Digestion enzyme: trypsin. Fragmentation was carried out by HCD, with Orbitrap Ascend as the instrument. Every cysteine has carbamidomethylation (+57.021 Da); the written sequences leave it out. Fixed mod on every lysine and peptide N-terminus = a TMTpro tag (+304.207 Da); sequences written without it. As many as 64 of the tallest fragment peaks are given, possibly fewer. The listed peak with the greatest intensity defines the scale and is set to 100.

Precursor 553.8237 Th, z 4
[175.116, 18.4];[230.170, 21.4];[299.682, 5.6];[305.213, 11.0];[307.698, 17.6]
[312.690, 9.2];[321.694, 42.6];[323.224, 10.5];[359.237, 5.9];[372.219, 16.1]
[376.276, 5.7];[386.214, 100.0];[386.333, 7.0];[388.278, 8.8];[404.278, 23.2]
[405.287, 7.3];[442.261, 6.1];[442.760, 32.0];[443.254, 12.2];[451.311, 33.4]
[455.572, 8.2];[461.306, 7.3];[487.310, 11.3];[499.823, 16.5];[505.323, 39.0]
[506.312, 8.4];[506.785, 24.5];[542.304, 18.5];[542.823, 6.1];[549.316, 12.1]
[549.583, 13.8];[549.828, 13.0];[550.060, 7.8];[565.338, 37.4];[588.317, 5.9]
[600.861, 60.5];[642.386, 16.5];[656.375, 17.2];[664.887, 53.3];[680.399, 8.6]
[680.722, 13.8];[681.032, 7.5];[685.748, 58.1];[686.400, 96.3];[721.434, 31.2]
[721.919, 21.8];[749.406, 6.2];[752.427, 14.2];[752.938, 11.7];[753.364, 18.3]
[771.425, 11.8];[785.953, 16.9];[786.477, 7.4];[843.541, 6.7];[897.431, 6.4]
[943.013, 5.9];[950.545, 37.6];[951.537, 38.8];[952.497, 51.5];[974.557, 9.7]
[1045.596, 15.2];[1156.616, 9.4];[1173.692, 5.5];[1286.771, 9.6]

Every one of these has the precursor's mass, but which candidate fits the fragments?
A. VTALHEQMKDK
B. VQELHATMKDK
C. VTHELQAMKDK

Candidate C. The b and y ions that match come to 6 for A, 5 for B and 16 for C.

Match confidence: confident
Fragment assignments: 451.31 -> y1, 499.82 -> y3 2+, 565.34 -> y4 2+, 600.86 -> y5 2+, 664.89 -> y6 2+, 721.43 -> y7 2+, 785.95 -> y8 2+, 404.28 -> b1, 505.32 -> b2, 642.39 -> b3, 321.69 -> b3 2+, 771.43 -> b4, 386.21 -> b4 2+, 442.76 -> b5 2+, 506.79 -> b6 2+, 542.30 -> b7 2+, 656.38 -> y6-NH3 2+, 487.31 -> b2-H2O, 312.69 -> b3-H2O 2+, 376.28 -> a1, 549.32 -> p-H2O 4+, 305.21 -> intact tag